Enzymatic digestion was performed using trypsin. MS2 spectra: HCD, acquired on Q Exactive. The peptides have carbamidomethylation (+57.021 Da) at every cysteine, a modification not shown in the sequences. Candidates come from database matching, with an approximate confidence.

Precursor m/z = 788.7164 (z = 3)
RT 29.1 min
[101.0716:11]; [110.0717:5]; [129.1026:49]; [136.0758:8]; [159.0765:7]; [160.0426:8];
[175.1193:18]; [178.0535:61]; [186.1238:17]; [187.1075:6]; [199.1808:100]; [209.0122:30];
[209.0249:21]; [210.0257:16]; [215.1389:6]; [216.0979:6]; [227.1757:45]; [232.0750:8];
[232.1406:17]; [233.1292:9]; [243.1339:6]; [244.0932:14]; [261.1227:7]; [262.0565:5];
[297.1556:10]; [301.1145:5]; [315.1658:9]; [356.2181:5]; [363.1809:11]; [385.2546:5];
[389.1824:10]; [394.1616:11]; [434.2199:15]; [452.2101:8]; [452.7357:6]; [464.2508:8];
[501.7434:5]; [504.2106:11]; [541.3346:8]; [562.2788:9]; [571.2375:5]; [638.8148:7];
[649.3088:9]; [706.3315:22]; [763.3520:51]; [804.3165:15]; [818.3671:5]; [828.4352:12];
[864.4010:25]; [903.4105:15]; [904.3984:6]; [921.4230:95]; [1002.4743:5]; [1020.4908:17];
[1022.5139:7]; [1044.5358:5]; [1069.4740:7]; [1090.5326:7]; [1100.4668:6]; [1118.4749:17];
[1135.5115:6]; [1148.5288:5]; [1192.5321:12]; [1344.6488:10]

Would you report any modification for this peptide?
No modifications to list.

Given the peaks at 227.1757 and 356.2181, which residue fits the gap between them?
The match is glutamate (E): gap 129.0424, residue mass 129.0426.

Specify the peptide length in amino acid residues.
23 residues.

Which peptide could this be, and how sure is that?
LLEGKPYQDQGDVGTGGSQAMGR [99%]

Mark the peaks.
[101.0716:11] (Imm-Q); [110.0717:5] (unknown); [129.1026:49] (unknown); [136.0758:8] (Imm-Y); [159.0765:7] (internal-GT); [160.0426:8] (unknown);
[175.1193:18] (y1); [178.0535:61] (unknown); [186.1238:17] (internal-GK); [187.1075:6] (unknown); [199.1808:100] (a2); [209.0122:30] (unknown);
[209.0249:21] (unknown); [210.0257:16] (unknown); [215.1389:6] (internal-LE-CO); [216.0979:6] (internal-SQ); [227.1757:45] (b2); [232.0750:8] (unknown);
[232.1406:17] (y2); [233.1292:9] (internal-PY-CO); [243.1339:6] (internal-LE); [244.0932:14] (internal-QD); [261.1227:7] (internal-PY); [262.0565:5] (unknown);
[297.1556:10] (internal-EGK-H2O); [301.1145:5] (internal-DQG); [315.1658:9] (internal-EGK); [356.2181:5] (b3); [363.1809:11] (y3); [385.2546:5] (unknown);
[389.1824:10] (internal-PYQ); [394.1616:11] (unknown); [434.2199:15] (y4); [452.2101:8] (y10-H2O(2+)); [452.7357:6] (unknown); [464.2508:8] (unknown);
[501.7434:5] (y11-H2O(2+)); [504.2106:11] (internal-PYQD); [541.3346:8] (b5); [562.2788:9] (y5); [571.2375:5] (unknown); [638.8148:7] (unknown);
[649.3088:9] (y6); [706.3315:22] (y7); [763.3520:51] (y8); [804.3165:15] (unknown); [818.3671:5] (unknown); [828.4352:12] (unknown);
[864.4010:25] (y9); [903.4105:15] (y10-H2O); [904.3984:6] (y10-NH3); [921.4230:95] (y10); [1002.4743:5] (y11-H2O); [1020.4908:17] (y11);
[1022.5139:7] (unknown); [1044.5358:5] (b9); [1069.4740:7] (y21(2+)); [1090.5326:7] (unknown); [1100.4668:6] (unknown); [1118.4749:17] (unknown);
[1135.5115:6] (y12); [1148.5288:5] (unknown); [1192.5321:12] (y13); [1344.6488:10] (b12)